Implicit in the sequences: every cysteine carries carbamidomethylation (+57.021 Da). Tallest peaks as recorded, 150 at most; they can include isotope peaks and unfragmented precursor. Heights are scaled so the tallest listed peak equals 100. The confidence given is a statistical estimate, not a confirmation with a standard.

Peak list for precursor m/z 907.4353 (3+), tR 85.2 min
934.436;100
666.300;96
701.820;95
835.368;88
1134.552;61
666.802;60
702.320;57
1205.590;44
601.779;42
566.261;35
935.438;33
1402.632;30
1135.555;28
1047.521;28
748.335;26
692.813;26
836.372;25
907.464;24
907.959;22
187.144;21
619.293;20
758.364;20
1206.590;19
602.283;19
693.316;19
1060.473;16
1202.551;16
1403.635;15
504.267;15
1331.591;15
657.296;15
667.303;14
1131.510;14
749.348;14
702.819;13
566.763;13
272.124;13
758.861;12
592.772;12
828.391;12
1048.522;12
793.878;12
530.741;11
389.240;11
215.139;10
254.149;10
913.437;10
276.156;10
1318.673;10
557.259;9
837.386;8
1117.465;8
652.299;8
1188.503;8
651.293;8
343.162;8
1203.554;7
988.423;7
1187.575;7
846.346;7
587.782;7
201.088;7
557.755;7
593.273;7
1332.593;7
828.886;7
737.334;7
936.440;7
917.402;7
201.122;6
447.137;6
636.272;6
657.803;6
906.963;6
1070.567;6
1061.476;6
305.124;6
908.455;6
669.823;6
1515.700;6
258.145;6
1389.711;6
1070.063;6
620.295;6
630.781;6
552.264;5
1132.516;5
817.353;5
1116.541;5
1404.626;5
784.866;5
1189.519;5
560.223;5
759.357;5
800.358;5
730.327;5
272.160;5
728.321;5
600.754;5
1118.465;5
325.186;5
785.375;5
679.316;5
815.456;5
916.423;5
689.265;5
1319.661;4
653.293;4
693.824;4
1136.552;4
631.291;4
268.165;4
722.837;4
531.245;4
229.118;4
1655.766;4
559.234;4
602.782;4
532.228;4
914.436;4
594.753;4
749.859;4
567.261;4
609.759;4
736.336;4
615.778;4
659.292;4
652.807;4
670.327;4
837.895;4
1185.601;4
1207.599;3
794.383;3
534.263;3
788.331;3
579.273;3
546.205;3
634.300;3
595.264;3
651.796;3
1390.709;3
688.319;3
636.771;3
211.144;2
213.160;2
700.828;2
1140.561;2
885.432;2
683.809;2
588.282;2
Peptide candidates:
#1 TIGEDHFLM(ox)AAEALASLVSEDDLEK: 0.99
Modified residues: oxidation on M9
Molecular formula: C117H186N28O44S
Error: -2.1 ppm
Bond coverage: 20 of 24
Protein: Malic enzyme (PSYICH_LOCUS2304, A0A9P0CJJ4)
Location: 543-567
Peaks accounted for: 187.14 = a2; 201.09 = internal AE; 201.12 = internal SL; 213.16 = internal LV; 215.14 = b2; 229.12 = internal DL; 254.15 = b3-H2O; 258.15 = y2-H2O; 272.12 = internal AAE; 272.16 = b3; 276.16 = y2; 343.16 = internal AAEA; 389.24 = y3; 447.14 = internal SEDD; 504.27 = y4; 530.74 = b9++; 531.25 = b9++ 13C; 557.26 = b10-H2O++; 557.76 = b10-H2O++ 13C; 566.26 = b10++; 566.76 = b10++ 13C; 567.26 = b10++ 13C2; 592.77 = b11-H2O++; 593.27 = b11-H2O++ 13C; 601.78 = b11++; 602.28 = b11++ 13C; 602.78 = b11++ 13C2; 619.29 = y5; 620.30 = y5 13C; 653.29 = b6; 657.30 = b12-H2O++; 657.80 = b12-H2O++ 13C; 666.30 = b12++; 666.80 = b12++ 13C; 667.30 = b12++ 13C2; 692.81 = b13-H2O++; 693.32 = b13-H2O++ 13C; 693.82 = b13-H2O++ 13C2; 701.82 = b13++; 702.32 = b13++ 13C; 702.82 = b13++ 13C2; 730.33 = y6-H2O; 748.34 = y6; 758.36 = b14++; 758.86 = b14++ 13C; 759.36 = b14++ 13C2; 793.88 = b15++; 794.38 = b15++ 13C; 800.36 = b7; 817.35 = y7-H2O; 828.39 = b16-H2O++; 828.89 = b16-H2O++ 13C; 835.37 = y7; 836.37 = y7 13C; 913.44 = b8; 914.44 = b8 13C; 916.42 = y8-H2O; 917.40 = y8-NH3; 934.44 = y8; 935.44 = y8 13C; 936.44 = y8 13C2; 1047.52 = y9; 1048.52 = y9 13C; 1060.47 = b9; 1061.48 = b9 13C; 1116.54 = y10-H2O; 1131.51 = b10; 1132.52 = b10 13C; 1134.55 = y10; 1135.56 = y10 13C; 1136.55 = y10 13C2; 1187.58 = y11-H2O; 1202.55 = b11; 1203.55 = b11 13C; 1205.59 = y11; 1206.59 = y11 13C; 1207.60 = y11 13C2; 1318.67 = y12; 1331.59 = b12; 1332.59 = b12 13C; 1389.71 = y13; 1390.71 = y13 13C; 1402.63 = b13; 1403.64 = b13 13C; 1404.63 = b13 13C2; 1655.77 = b16-H2O

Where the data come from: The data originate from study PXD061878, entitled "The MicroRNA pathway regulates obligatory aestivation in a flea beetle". The analysed material came from Psylliodes chrysocephalus. The sample: material: whole body, adult females (pool of 4). Cleaved with trypsin. Recorded with HCD fragmentation (instrument: Q Exactive).